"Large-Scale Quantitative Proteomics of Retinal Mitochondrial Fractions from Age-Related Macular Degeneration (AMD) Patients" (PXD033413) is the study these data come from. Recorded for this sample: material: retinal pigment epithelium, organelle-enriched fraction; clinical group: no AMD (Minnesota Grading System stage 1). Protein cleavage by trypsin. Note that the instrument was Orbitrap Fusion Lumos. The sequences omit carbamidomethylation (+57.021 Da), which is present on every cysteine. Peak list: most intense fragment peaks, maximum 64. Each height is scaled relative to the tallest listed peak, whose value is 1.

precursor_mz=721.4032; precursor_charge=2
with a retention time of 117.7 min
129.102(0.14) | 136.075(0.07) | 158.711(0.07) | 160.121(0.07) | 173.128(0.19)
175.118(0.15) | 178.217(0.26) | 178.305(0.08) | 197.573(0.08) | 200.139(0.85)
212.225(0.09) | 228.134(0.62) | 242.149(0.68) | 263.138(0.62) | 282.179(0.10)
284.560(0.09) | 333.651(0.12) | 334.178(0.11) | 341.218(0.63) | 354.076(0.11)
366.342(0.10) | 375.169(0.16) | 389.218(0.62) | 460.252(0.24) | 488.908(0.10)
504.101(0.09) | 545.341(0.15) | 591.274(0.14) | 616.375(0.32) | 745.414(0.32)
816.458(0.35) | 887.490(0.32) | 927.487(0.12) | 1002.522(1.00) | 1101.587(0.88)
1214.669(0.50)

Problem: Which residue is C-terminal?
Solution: Residue: arginine (R).

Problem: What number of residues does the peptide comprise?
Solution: The peptide has 14 residues.

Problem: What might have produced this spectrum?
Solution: NLLVDAAEAGLLSR, probability 0.99

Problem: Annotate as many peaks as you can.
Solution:
y10 1002.522
y11 1101.587
a2 200.139
internal AGL 242.149
b3 341.218
b2 228.134
y12 1214.669
y8 816.458
y6 616.375
y7 745.414
y9 887.490
y1 175.118
y5 545.341

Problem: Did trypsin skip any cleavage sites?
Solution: None present.